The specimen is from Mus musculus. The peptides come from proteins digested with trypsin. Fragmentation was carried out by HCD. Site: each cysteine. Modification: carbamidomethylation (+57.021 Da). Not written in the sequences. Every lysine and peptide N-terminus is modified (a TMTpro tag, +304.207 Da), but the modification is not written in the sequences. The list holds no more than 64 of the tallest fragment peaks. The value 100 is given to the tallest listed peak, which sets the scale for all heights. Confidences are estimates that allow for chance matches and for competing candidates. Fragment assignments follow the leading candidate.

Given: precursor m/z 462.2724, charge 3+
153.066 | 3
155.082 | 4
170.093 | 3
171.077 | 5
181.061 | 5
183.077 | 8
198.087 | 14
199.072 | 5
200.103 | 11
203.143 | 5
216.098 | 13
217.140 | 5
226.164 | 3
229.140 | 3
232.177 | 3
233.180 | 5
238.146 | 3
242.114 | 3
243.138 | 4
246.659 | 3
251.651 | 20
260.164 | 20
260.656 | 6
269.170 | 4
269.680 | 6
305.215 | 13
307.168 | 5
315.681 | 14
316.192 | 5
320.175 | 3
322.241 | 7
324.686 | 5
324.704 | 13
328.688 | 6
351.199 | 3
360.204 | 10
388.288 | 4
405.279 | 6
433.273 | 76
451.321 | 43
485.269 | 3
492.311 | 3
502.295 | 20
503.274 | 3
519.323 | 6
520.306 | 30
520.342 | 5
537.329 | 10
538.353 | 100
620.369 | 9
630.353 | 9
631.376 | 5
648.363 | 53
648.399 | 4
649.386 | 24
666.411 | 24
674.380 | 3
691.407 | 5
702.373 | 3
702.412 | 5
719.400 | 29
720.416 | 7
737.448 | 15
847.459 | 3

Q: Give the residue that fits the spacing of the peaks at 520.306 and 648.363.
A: Gap: 128.057 | Match: glutamine (Q) | Residue mass: 128.059

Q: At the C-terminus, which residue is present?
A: Lysine, i.e. K.

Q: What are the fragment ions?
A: 198.087 -> int. SQ-H2O, 200.103 -> int. QA, 216.098 -> int. SQ, 226.164 -> y(1) 2+, 269.680 -> y(2) 2+, 305.215 -> cleaved tag, 324.704 -> y(3)-H2O 2+, 405.279 -> a(1), 433.273 -> b(1), 451.321 -> y(1), 492.311 -> a(2), 502.295 -> b(2)-H2O, 503.274 -> b(2)-NH3, 520.306 -> b(2), 520.342 -> y(2)-H2O, 538.353 -> y(2), 620.369 -> a(3), 630.353 -> b(3)-H2O, 648.363 -> b(3), 648.399 -> y(3)-H2O, 649.386 -> y(3)-NH3, 666.411 -> y(3), 691.407 -> a(4), 702.373 -> b(4)-NH3, 719.400 -> b(4), 720.416 -> y(4)-NH3, 737.448 -> y(4), 847.459 -> b(5)

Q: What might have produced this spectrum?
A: QSQAQSK, confident, 99%

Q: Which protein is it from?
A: Brefeldin A-inhibited guanine nucleotide-exchange protein 2 (Arfgef2, A2A5R2), residues 235 to 241.

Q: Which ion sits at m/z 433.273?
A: The peak at m/z 433.273 comes from b(1), that is, the first residue (Q), charge 1+.